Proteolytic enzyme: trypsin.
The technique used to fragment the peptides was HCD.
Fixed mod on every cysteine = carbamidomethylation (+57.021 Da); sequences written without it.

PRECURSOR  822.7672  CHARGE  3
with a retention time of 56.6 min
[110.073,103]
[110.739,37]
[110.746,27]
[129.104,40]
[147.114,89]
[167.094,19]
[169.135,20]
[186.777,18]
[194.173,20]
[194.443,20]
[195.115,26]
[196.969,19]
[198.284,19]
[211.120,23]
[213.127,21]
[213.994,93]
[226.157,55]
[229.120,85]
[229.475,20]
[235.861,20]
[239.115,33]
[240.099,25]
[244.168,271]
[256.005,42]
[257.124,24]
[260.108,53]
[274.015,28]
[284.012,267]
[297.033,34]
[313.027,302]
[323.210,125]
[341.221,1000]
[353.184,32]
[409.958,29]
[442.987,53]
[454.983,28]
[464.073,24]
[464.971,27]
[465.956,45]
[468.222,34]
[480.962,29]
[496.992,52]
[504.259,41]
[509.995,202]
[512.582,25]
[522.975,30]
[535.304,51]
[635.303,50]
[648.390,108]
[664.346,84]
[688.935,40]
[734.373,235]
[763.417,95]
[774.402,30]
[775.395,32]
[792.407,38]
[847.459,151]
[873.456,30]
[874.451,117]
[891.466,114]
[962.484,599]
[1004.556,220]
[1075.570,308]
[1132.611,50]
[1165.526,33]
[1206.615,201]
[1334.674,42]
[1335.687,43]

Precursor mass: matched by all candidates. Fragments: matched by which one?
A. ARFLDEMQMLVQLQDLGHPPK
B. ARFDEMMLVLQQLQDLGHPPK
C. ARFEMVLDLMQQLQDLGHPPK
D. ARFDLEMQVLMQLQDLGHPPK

Which one? C, ARFEMVLDLMQQLQDLGHPPK.

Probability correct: 99%
Annotation:
y3	341.221
b8	962.484
b9	1075.570
y2	244.168
b6	734.373
y9	1004.556
b10	1206.615
b7	847.459
y3-H2O	323.210
y8-NH3	874.451
y6	648.390
immonium H	110.073
y7	763.417
y1	147.114
int(LD)	229.120
y2-H2O	226.157
int(MQ)	260.108
y5	535.304
b5	635.303
b11 isotope	1335.687
b11	1334.674
b4	504.259
y1-H2O	129.104
int(PP)	195.115
b2-NH3	211.120